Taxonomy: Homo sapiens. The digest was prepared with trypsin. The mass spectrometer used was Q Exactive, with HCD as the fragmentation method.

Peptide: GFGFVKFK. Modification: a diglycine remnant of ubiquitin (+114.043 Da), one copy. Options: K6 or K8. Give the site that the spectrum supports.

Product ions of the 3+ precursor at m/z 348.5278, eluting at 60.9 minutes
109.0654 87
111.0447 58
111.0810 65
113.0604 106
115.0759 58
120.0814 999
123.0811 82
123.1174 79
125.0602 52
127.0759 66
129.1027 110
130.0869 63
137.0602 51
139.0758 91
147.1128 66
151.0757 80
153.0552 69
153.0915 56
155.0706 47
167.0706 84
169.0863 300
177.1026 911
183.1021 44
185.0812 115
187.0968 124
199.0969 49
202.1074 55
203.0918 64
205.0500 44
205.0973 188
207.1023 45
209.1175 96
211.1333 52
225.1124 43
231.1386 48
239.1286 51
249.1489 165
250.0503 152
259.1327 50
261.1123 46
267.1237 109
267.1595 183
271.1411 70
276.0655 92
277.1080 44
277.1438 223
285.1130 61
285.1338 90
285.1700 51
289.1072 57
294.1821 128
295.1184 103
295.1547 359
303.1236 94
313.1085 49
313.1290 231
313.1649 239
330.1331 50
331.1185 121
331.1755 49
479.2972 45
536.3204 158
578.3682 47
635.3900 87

The modification resides on K6; written in full, GFGFVK[GG]FK. ion(s): y1 at 147.1128 and y2 at 294.1821 | fits: K6 | does not fit: K8.

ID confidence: 0.98
Marked peaks:
- immonium F, 120.08
- a2, 177.10
- b2, 205.10
- y3, 536.32
- y2, 294.18
- y1-H2O, 129.10
- y4, 635.39
- y1, 147.11
- y1-NH3, 130.09